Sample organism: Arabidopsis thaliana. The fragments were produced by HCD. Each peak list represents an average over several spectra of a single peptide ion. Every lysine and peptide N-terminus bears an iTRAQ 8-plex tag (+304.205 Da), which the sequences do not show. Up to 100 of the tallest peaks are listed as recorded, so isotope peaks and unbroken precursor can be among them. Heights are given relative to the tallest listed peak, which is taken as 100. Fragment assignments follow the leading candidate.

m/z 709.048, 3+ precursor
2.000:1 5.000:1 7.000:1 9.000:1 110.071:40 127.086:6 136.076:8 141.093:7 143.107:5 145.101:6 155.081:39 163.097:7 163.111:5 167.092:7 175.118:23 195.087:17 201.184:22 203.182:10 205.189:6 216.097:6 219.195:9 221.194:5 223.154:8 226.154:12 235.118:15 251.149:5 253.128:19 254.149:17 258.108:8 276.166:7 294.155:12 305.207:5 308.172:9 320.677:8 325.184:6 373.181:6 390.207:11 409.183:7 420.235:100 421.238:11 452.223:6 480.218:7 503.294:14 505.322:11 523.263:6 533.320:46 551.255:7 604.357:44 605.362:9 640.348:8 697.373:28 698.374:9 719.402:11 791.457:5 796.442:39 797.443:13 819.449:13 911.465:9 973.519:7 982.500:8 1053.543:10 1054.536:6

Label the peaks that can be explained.
y1 at 175.118 | y2 at 276.166 | y3 at 390.207 | y4 at 503.294 | y5 at 640.348 | y5 2+ at 320.677 | y6 at 697.373 | y7 at 796.442 | y8 at 911.465 | y9 at 982.500 | y10 at 1053.543 | b1 at 420.235 | b2 at 533.320 | b3 at 604.357 | b5 at 819.449 | b7 at 973.519 | y3-NH3 at 373.181 | a2 at 505.322 | a5 at 791.457 | PG-CO internal at 127.086 | PG internal at 155.081 | GH-CO internal at 167.092 | GH internal at 195.087 | NT internal at 216.097 | HI-CO internal at 223.154 | HI internal at 251.149 | PGV internal at 254.149 | AAD internal at 258.108 | VGH internal at 294.155 | GHI internal at 308.172 | PGVA internal at 325.184 | DVGH internal at 409.183 | immonium H at 110.071 | tag ion at 305.207 | b1 isotope at 421.238 | b3 isotope at 605.362 | y6 isotope at 698.374 | y7 isotope at 797.443 | y10 isotope at 1054.536

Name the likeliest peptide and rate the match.
1) DIANTPGVAADVGHINTR | 0.99

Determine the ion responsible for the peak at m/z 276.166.
m/z 276.166 represents y2, namely the last 2 residues (TR), charge 1+.

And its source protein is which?
Malate dehydrogenase 1, mitochondrial (At1g53240, Q9ZP06), residues 62 to 79 (not unique: other genes encoding it, 1).

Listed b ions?
b1, b2, b3, b5 and b7.

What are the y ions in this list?
y1, y2, y3, y4, y5, y6, y7, y8, y9 and y10.